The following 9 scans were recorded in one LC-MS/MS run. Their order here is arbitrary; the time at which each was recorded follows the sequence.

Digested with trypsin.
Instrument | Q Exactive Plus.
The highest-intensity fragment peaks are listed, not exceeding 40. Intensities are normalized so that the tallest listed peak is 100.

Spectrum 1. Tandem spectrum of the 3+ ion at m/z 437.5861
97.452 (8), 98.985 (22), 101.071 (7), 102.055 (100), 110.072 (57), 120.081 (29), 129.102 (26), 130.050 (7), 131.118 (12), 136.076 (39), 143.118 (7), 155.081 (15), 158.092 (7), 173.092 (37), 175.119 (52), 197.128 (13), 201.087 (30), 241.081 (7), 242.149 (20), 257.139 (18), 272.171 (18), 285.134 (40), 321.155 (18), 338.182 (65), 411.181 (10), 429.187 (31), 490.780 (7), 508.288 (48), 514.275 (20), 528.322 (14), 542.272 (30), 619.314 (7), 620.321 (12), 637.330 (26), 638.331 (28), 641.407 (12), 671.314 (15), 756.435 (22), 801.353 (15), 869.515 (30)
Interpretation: AELQLDLQKPR (confidence 99%)
Peak labels:
ion	m/z
y1 +R	175.119
y2 +P	272.171
y4 +QK	528.322
y5 +L	641.407
y6 +D	756.435
y7 +L	869.515
b2 +AE	201.087
y1-NH3	158.092
y8-NH3++	490.780
a2	173.092
imm Q	101.071
imm E	102.055
Elution time: 75.4 minutes

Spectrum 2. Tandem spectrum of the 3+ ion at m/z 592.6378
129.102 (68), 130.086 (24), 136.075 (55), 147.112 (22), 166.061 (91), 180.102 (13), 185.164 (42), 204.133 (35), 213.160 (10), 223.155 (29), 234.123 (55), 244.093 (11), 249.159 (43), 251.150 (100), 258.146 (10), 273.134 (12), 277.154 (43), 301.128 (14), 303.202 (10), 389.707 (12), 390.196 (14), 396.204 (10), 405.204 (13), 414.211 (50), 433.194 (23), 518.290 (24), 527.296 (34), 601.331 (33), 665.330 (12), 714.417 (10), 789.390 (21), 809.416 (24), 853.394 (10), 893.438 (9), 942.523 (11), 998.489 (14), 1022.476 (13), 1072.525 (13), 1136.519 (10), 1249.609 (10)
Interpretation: IHYLLNEDIM(+15.99)KNEK (confidence 99%)
Peak labels:
ion	m/z
y1 +K	147.112
y3 +NE	390.196
y4 +K	518.290
y5 +M(+15.99)	665.330
y6++ +I	389.707
y7 +D	893.438
y8 +E	1022.476
y9 +N	1136.519
y10 +L	1249.609
b2 +IH	251.150
b3 +Y	414.211
b4 +L	527.296
b8	998.489
y1-H2O	129.102
y1-NH3	130.086
y2-H2O	258.146
y5-CH4SO	601.331
y9-CH4SO	1072.525
b3-H2O	396.204
a2	223.155
int(NE)	244.093
int(YL-CO)	249.159
int(HY-CO)	273.134
int(YL)	277.154
int(HY)	301.128
imm Y	136.075
Elution time: 69.9 minutes

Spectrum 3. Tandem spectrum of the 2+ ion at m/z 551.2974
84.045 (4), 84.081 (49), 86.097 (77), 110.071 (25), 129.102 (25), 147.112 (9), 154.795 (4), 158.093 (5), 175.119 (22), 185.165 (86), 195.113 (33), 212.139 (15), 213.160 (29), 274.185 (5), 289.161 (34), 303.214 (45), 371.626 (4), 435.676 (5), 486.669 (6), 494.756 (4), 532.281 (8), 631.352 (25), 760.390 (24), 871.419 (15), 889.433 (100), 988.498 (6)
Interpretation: LVEEVNDKR (confidence 99%)
Peak labels:
ion	m/z
y1 +R	175.119
y2 +K	303.214
y4 +ND	532.281
y5 +V	631.352
y6 +E	760.390
y7 +E	889.433
y8 +V	988.498
y8++	494.756
b2 +LV	213.160
y1-NH3	158.093
y7-H2O	871.419
a2	185.165
imm E-H2O	84.045
imm K-NH3	84.081
imm L/I	86.097
Elution time: 29.8 minutes

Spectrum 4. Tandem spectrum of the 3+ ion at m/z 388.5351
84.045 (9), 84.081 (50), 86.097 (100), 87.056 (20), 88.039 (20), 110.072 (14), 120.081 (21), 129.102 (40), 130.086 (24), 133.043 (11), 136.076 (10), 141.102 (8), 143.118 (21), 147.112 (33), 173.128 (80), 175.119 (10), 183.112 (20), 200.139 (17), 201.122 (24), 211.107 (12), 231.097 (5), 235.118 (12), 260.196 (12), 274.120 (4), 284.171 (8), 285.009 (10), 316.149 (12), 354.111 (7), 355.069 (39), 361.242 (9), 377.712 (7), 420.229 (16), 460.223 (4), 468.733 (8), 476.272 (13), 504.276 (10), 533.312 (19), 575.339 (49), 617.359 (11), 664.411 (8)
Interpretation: NLC(+57.02)DKLC(+57.02)IK (confidence 99%)
Peak labels:
ion	m/z
y1 +K	147.112
y2 +I	260.196
y3 +C(+57.02)	420.229
y4 +L	533.312
y7++ +C(+57.02)DK	468.733
b5++	316.149
y1-H2O	129.102
y1-NH3	130.086
y7-NH3++	460.223
b2-NH3	211.107
a1	87.056
a2	200.139
imm K-NH3	84.081
imm L/I	86.097
imm D	88.039
imm C(cam)	133.043
Elution time: 68.3 minutes

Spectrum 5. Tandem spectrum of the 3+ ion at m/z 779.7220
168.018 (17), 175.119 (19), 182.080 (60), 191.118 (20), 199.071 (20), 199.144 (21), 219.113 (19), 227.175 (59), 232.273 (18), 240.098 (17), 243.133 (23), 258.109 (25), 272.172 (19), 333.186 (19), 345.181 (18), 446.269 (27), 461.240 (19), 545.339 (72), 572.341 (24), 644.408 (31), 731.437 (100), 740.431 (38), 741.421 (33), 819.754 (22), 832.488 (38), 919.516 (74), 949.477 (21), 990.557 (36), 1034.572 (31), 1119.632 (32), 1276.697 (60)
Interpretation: AFLEVNEEGSEAAASTSVVITGR (confidence 99%)
Peak labels:
ion	m/z
y1 +R	175.119
y3 +TG	333.186
y4 +I	446.269
y5 +V	545.339
y6 +V	644.408
y7 +S	731.437
y8 +T	832.488
y9 +S	919.516
y10 +A	990.557
b2 +AF	219.113
b4 +LE	461.240
a2	191.118
int(VV)	199.144
int(LE)	243.133
Elution time: 126.9 minutes

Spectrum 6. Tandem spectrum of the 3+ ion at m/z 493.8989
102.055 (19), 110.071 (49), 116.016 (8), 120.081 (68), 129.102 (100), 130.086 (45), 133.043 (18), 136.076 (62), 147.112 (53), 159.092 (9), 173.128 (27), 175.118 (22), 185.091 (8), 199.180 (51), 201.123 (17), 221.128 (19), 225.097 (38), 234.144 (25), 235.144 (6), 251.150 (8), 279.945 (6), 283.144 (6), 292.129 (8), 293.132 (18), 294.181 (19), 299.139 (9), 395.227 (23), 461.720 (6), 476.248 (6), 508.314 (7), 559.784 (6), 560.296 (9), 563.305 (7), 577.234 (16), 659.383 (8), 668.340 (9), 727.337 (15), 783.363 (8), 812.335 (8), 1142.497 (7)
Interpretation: ISHTEEDC(+57.02)LTFK (confidence 99%)
Peak labels:
ion	m/z
y1 +K	147.112
y2 +F	294.181
y3 +T	395.227
y4 +L	508.314
y5 +C(+57.02)	668.340
y6 +D	783.363
y9 +TEE	1142.497
b2 +IS	201.123
b7	812.335
y1-H2O	129.102
y1-NH3	130.086
a2	173.128
imm E	102.055
imm H	110.071
imm F	120.081
imm C(cam)	133.043
Elution time: 65.1 minutes

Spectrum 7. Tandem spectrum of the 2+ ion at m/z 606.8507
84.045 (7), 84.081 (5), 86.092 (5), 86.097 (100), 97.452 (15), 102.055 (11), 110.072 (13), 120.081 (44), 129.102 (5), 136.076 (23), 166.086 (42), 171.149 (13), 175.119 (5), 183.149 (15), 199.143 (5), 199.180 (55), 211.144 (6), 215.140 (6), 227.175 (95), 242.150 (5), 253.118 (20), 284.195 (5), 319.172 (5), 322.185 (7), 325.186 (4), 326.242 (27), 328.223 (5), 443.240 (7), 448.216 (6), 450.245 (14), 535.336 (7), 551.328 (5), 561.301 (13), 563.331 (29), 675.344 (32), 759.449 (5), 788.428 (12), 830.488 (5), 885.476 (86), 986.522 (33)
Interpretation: ILTPLNLEGSR (confidence 99%)
Peak labels:
ion	m/z
y1 +R	175.119
y3 +GS	319.172
y4 +E	448.216
y5 +L	561.301
y6 +N	675.344
y7 +L	788.428
y8 +P	885.476
y8++	443.240
y9 +T	986.522
b2 +IL	227.175
b3 +T	328.223
a2	199.180
int(PL-CO)	183.149
int(PL)	211.144
int(LT)	215.140
int(PLN)	325.186
imm E-H2O	84.045
imm L/I	86.097
imm E	102.055
Elution time: 103.9 minutes

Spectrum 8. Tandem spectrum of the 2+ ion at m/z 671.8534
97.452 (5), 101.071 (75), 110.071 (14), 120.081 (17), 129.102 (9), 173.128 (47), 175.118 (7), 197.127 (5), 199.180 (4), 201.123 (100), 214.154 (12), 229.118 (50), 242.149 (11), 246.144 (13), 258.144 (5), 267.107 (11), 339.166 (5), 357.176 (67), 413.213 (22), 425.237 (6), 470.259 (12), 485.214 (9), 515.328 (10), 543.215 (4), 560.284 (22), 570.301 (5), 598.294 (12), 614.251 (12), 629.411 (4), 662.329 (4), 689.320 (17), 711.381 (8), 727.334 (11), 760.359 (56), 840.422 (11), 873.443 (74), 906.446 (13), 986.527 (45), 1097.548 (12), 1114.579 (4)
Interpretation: DLQILAEFHEK (confidence 99%)
Peak labels:
ion	m/z
y3 +HEK	413.213
y4 +F	560.284
y5 +E	689.320
y6 +A	760.359
y7 +L	873.443
y8 +I	986.527
y9 +Q	1114.579
b2 +DL	229.118
b3 +Q	357.176
b4 +I	470.259
y1-H2O	129.102
y2-H2O	258.144
b3-H2O	339.166
a2	201.123
int(LQ-CO)	214.154
int(LQ)	242.149
int(HE)	267.107
int(AEFH)	485.214
int(EFHE)	543.215
imm Q	101.071
imm H	110.071
imm F	120.081
Elution time: 116.1 minutes

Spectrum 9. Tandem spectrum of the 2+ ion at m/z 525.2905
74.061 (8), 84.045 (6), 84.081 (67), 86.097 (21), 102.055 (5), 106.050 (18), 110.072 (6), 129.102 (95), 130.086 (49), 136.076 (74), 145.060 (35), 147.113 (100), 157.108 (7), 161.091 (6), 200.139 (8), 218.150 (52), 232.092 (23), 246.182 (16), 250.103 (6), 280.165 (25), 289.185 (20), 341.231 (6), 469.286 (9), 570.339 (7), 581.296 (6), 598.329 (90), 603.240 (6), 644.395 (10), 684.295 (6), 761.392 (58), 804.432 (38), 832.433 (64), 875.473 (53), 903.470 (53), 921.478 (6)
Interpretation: RALQEYAAK (confidence 99%)
Peak labels:
ion	m/z
y1 +K	147.113
y2 +A	218.150
y3 +A	289.185
y5 +EY	581.296
b3 +RAL	341.231
b4 +Q	469.286
b5 +E	598.329
b6 +Y	761.392
b7 +A	832.433
b8 +A	903.470
y1-H2O	129.102
y1-NH3	130.086
y2-H2O	200.139
y7-H2O	804.432
y8-H2O	875.473
a5	570.339
imm E-H2O	84.045
imm K-NH3	84.081
imm L/I	86.097
imm E	102.055
imm Y	136.076
Elution time: 31.5 minutes